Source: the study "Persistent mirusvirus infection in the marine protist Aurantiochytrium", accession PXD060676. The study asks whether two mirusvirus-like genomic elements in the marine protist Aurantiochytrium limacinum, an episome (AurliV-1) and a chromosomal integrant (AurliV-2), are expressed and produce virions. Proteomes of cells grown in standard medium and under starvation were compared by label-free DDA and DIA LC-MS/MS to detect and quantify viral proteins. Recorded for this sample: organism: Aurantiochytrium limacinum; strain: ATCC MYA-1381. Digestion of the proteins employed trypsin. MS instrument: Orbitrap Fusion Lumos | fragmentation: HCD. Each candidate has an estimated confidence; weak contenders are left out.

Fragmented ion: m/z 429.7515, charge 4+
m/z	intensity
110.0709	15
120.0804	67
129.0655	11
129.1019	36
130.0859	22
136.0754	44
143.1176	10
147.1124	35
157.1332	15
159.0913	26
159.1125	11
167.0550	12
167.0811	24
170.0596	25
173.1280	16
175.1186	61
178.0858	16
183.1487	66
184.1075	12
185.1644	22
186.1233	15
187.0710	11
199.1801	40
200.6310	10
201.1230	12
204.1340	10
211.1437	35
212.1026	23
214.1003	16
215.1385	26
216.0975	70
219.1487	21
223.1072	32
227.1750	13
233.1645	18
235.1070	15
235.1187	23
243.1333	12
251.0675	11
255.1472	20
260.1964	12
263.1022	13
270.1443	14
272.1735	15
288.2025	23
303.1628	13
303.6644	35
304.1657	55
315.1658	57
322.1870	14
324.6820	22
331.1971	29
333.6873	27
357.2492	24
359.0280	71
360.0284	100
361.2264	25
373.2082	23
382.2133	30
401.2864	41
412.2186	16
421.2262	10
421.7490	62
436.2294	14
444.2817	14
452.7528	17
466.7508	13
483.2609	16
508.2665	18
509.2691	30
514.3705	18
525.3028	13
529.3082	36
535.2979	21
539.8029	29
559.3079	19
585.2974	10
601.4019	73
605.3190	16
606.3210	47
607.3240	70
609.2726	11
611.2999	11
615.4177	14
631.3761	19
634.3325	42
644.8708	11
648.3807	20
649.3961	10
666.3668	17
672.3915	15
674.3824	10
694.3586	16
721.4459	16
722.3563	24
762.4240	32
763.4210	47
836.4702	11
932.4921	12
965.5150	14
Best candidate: TNVIPIIEDARHPLK
Chance of being right: 99%
PTMs: none
Elemental formula: C77H130N22O22
Mass error: +2.3 ppm
Share of listed intensity explained: 16%
Bonds covered: 11 of 14
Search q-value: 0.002
Stretches of unproven order: T1-N2, A10-H12
Peak assignments:
147.1124,y1+
260.1964,y2+
357.2492,y3+
721.4459,y6+
361.2264,y6++
836.4702,y7+
965.5150,y8+
483.2609,y8++
539.8029,y9++
644.8708,y11++
216.0975,b2+
315.1658,b3+
525.3028,b5+
129.1019,y1-H2O+
130.0859,y1-NH3+
110.0709,H immonium